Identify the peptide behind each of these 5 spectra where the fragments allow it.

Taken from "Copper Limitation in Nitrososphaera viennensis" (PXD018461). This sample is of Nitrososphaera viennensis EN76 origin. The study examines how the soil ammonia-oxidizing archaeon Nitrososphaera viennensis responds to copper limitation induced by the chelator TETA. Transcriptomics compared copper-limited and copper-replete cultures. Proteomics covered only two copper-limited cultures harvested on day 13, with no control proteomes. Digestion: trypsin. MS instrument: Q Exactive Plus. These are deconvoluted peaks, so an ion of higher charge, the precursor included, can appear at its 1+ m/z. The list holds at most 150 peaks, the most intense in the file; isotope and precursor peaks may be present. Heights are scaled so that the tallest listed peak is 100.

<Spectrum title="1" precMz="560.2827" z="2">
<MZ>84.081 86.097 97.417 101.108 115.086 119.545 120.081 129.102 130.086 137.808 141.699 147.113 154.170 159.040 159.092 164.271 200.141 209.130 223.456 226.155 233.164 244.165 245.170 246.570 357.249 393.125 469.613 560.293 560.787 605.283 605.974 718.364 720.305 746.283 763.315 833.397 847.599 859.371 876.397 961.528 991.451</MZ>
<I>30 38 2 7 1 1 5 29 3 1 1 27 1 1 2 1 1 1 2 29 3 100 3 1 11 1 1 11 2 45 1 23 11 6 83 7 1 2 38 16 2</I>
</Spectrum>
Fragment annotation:
147.113  y1
244.165  y2
357.249  y3
961.528  y7
159.040  b1
763.315  b5
876.397  b6
129.102  y1-H2O
130.086  y1-NH3
226.155  y2-H2O
746.283  b5-NH3
859.371  b6-NH3
605.283  int(WRFD)
84.081  immonium K-NH3
86.097  immonium L/I
101.108  immonium K
120.081  immonium F
159.092  immonium W
245.170  y2 iso1
Possible identities:
* [+43.0058]-DWRFDIPK	probable

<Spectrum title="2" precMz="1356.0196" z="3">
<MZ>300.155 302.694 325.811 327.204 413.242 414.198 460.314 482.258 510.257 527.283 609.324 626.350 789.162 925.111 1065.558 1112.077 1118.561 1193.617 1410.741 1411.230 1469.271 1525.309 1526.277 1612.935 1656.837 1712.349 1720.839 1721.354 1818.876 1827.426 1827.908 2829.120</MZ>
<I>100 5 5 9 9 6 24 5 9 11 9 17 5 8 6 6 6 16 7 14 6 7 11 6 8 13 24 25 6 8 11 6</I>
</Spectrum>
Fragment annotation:
460.314  y4
1065.558  y9
1193.617  y11
1410.741  y25(2+)
300.155  b3
413.242  b4
527.283  b5
626.350  b6
510.257  b5-NH3
609.324  b6-NH3
327.204  int(LNV)
Possible identities:
* DAILNVENFNDMIQQVSQTTLRNNIGASQFQDILSK at M+1	outside chance
* DAILNVENFNDMIQQVSQTTLRN[+0.9840]NIGASQFQDILSK	outside chance
* DAILNVENFNDMIQQVSQTTLRNN[+0.9840]IGASQFQDILSK	outside chance
Deamidation and a 13C precursor both add about 1 Da.

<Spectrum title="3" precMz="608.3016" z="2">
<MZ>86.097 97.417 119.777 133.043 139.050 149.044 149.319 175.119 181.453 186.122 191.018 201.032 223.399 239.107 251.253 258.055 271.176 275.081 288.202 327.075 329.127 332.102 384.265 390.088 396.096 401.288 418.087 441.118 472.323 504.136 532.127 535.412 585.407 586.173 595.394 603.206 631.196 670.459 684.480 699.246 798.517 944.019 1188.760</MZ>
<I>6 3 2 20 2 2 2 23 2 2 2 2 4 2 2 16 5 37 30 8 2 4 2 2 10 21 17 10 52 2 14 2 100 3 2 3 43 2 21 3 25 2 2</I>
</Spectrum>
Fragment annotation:
175.119  y1
288.202  y2
401.288  y3
472.323  y4
585.407  y5
684.480  y6
798.517  y7
201.032  b2
258.055  b3
418.087  b4
532.127  b5
631.196  b6
271.176  y2-NH3
390.088  a4
504.136  a5
275.081  int(C[+57.0215]N)
332.102  int(GC[+57.0215]N)
86.097  immonium L/I
133.043  immonium C(cam)
Possible identities:
* C[+39.9949]GGC[+57.0215]NVLAILR	favoured

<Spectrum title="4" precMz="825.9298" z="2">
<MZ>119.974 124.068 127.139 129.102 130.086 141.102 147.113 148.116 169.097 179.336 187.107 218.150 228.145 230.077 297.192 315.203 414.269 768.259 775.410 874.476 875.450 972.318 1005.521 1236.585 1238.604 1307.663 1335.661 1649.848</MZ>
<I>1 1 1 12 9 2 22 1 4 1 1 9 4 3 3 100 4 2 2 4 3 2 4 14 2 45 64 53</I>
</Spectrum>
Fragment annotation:
147.113  y1
218.150  y2
315.203  y3
414.269  y4
875.450  y8
228.145  b2
775.410  b7
874.476  b8
1005.521  b9
1236.585  b11
1335.661  b12
129.102  y1-H2O
130.086  y1-NH3
297.192  y3-H2O
1307.663  a12
1649.848  precursor
141.102  int(PA-CO)
169.097  int(PA)
148.116  y1 iso1
Possible identities:
* ARYPSTVVMC[+57.0215]AVPAK at M+1	secure

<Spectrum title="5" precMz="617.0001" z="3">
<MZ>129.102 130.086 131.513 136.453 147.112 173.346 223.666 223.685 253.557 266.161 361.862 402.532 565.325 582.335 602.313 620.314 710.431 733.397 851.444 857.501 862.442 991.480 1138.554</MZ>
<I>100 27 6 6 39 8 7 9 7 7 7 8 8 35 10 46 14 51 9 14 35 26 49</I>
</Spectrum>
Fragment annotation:
147.112  y1
582.335  y5
710.431  y6
857.501  y7
620.314  b5
733.397  b6
862.442  b7
991.480  b8
1138.554  b9
851.444  b14(2+)
129.102  y1-H2O
130.086  y1-NH3
266.161  y2-H2O
602.313  b5-H2O
Possible identities:
* RNFTTLEEFKANLHK at M+1	secure